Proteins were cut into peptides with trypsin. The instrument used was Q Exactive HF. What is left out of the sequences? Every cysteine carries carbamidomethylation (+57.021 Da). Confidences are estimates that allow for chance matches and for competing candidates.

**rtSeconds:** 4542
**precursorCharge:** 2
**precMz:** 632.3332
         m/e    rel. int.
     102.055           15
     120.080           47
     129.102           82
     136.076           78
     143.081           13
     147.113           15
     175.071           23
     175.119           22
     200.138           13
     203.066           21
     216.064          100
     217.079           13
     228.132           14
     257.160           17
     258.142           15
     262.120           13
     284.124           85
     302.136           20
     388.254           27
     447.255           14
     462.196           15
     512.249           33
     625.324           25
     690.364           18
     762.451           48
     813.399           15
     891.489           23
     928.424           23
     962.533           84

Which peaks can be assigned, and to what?
- 147.11: y1 +K
- 388.25: y3 +LQ
- 762.45: y6 +FNI
- 891.49: y7 +E
- 962.53: y8 +A
- 203.07: b2 +DS
- 302.14: b3 +V
- 129.10: y1-H2O
- 257.16: y2-H2O
- 258.14: y2-NH3
- 284.12: b3-H2O
- 175.07: a2
- 200.14: NI-CO internal
- 228.13: NI internal
- 262.12: FN internal
- 462.20: AEFN internal
- 102.06: imm E
- 120.08: imm F

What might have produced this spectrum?
DSVAEFNILQK 0.99

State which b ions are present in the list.
b2 and b3.